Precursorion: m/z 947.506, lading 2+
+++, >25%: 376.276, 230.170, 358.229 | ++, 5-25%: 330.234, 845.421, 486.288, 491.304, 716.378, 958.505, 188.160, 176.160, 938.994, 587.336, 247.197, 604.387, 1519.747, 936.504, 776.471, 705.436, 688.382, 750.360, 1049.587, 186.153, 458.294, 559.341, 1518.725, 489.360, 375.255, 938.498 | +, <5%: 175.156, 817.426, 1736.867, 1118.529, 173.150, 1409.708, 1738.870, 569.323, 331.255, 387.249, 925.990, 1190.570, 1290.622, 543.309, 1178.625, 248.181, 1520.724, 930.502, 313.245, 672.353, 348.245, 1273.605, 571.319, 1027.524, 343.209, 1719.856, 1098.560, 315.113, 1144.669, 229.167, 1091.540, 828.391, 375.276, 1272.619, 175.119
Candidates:
#1 [+229.1629]-QQTEELC[+57.0215]ATIDK[+229.1629] (firm)
Modified residues: a TMT 6/10/11-plex tag on the N-terminus, carbamidomethylation on C7 and a TMT 6/10/11-plex tag on K12
Chemical formula: C74[13C]8H138N18[15N]2O28S
Calculated mass: 1892.9919 Da
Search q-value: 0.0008
Protein: Muscular LMNA-interacting protein (Mlip, Q5FW52)
Position in protein: 768-779
Measured neutral mass: 1892.997 Da
Order taken from the database: none
Identified fragments: cleaved tag at 230.17, a1 at 330.23, b1 at 358.23, y1 at 376.28, a2 at 458.29, b2 at 486.29, y2 at 491.30, a3 at 559.34, b3-18 at 569.32, b3 at 587.34, y3 at 604.39, a4 at 688.38, y4 at 705.44, b4 at 716.38, y5 at 776.47, a5 at 817.43, b5-17 at 828.39, b5 at 845.42, y6 at 936.50, p-18^2 at 938.50, p-17^2 at 938.99, b6 at 958.51, y7 at 1049.59, b7 at 1118.53, y8 at 1178.63, b9-18 at 1272.62, b9-17 at 1273.61, b9 at 1290.62, b11 at 1518.73, y11-17 at 1519.75

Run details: The sample is from Mus musculus. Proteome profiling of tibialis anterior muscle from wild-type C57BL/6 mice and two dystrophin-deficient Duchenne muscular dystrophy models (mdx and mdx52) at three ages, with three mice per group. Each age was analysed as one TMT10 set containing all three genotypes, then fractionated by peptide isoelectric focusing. Sample conditions: strain: C57BL/6 background; material: tibialis anterior muscle; health: mixed: healthy and Duchenne muscular dystrophy models; time: 80 weeks of age; multiplexed genotypes: wild type, mdx, mdx52 (3 mice each); fraction: IEF fraction 29. Peptides were generated by digestion with trypsin. The mass spectrometer used was Q Exactive, with HCD as the fragmentation method.